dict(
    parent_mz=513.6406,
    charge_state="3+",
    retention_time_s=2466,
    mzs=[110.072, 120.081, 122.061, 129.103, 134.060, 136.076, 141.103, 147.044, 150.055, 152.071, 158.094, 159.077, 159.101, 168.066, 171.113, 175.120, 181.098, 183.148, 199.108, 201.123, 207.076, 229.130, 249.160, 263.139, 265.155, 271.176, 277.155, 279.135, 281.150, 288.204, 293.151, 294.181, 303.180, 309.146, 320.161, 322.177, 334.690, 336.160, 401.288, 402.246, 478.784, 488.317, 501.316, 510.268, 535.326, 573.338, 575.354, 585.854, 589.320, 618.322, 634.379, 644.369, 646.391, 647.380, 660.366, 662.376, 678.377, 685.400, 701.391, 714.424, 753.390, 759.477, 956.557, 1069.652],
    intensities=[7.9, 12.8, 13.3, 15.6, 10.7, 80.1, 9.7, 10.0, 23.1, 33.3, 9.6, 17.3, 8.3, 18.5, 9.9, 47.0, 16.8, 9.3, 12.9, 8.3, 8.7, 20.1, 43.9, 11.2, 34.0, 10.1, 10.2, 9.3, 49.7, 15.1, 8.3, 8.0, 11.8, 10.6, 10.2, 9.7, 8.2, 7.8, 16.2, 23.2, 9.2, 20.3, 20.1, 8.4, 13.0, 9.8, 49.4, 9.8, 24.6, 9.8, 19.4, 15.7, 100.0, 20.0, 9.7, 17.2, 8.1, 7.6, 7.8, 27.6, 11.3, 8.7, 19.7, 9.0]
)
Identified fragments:
175.120  y1
303.180  y3
402.246  y4
501.316  y5
714.424  y7
956.557  y9
478.784  y9++
1069.652  y10
535.326  y10++
585.854  y11++
634.379  y12++
159.077  b2
158.094  y1-NH3
First choice: TGIPTLGK[+57.0215]NVVVAGR
P(correct): 75%
Observed mass: 1537.900 Da

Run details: This sample is of Homo sapiens origin. The proteins had been digested by trypsin. Data were collected with HCD fragmentation on Q Exactive.